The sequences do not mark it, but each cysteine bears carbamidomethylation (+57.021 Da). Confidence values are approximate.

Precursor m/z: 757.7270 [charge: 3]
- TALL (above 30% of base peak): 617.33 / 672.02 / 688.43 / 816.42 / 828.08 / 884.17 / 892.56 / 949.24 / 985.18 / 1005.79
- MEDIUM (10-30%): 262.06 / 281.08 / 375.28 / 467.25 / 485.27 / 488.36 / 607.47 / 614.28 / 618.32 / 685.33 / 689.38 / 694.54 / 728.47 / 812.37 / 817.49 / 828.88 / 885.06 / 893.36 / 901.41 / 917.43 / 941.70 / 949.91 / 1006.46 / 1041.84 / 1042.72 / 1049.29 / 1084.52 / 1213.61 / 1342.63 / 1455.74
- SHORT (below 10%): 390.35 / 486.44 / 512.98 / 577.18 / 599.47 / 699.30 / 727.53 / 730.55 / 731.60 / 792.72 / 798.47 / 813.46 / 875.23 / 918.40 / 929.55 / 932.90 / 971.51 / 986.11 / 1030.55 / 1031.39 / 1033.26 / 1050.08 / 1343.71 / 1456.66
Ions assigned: 262.06 (y2), 375.28 (y3), 488.36 (y4), 617.33 (y5), 688.43 (y6), 816.42 (y7), 929.55 (y8), 884.17 (y15^2), 941.70 (y16^2), 985.18 (y17^2), 1041.84 (y18^2), 390.35 (b3), 971.51 (b8), 1084.52 (b9), 1213.61 (b10), 607.47 (b10^2), 1342.63 (b11), 672.02 (b11^2), 1455.74 (b12), 728.47 (b12^2), 792.72 (b13^2), 828.08 (b14^2), 892.56 (b15^2), 949.24 (b16^2), 1005.79 (b17^2), 1049.29 (b18^2), 798.47 (y7-H2O), 875.23 (y15-H2O^2), 618.32 (y5+i), 689.38 (y6+i), 817.49 (y7+i), 1343.71 (b11+i), 1456.66 (b12+i)
Sequences that fit:
  [Acetyl]-M[Oxidation]LSDPVNRLEELQAELLSR - secure
Mods: acetylation on the N-terminus and oxidation on M1; Chemical formula: C96H163N27O34S; Calculated monoisotopic mass: 2270.1576 Da; Precursor error: +0.7 ppm; Matched intensity: 72%; From protein: Uncharacterized protein (TCDM_01567, V5BYJ2); Organism: Trypanosoma cruzi; Precursor neutral mass: 2270.159 Da

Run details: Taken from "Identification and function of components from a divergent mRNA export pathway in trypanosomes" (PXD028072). organism=Trypanosoma cruzi Dm28c. The study looks for protein interactors of the mRNA export factors TcSub2 and TceIF4AIII in Trypanosoma cruzi, to find new parts of the trypanosome mRNA maturation and export machinery. Each bait purification is paired with a wild-type control purification. The sample: strain: Dm28c; genotype: wild type. Peptides were produced with trypsin as the protease. Acquired on LTQ Orbitrap XL ETD. Fragment m/z values are accurate only to about 0.5.